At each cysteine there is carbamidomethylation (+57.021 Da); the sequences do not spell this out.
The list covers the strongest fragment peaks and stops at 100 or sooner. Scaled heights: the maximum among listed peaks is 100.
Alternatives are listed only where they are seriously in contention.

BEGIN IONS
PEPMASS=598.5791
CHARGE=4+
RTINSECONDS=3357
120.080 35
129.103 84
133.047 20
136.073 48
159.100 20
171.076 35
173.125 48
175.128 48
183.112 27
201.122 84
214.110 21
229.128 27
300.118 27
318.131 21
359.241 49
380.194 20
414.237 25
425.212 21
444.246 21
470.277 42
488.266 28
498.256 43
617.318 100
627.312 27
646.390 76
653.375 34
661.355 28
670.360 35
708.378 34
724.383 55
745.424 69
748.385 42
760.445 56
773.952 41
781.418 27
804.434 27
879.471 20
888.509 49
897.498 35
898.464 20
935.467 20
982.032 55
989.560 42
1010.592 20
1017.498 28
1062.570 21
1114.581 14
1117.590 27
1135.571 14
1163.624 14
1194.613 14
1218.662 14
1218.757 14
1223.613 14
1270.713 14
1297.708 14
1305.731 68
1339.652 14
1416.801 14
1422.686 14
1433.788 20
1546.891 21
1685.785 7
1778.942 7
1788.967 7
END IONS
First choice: EVTVSTEVLQSTKTEITELKR
Confidence in the match: 90%
Competing matches: nothing close
Modifications: none
Elemental formula: C102H179N27O38
Calculated mass: 2390.2904 Da
Share of listed intensity explained: 34%
Cleavages seen: 8 of 20
Fragment matches:
646.390,y5
888.509,y7
989.560,y8
1305.731,y11
653.375,y11^2+
1433.788,y12
1546.891,y13
773.952,y13^2+
982.032,y17^2+
617.318,b6
879.471,y15-NH3^2+
498.256,b5-H2O
201.122,a2
300.118,STE-H2O internal
318.131,STE internal

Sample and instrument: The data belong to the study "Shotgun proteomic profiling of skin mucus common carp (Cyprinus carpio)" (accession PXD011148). This one is from Cyprinus carpio. Sample details: material: skin mucus; treatment: non-exposed control; group: non-exposed control. Peptides were produced with trypsin as the protease. Instrument = TripleTOF 5600.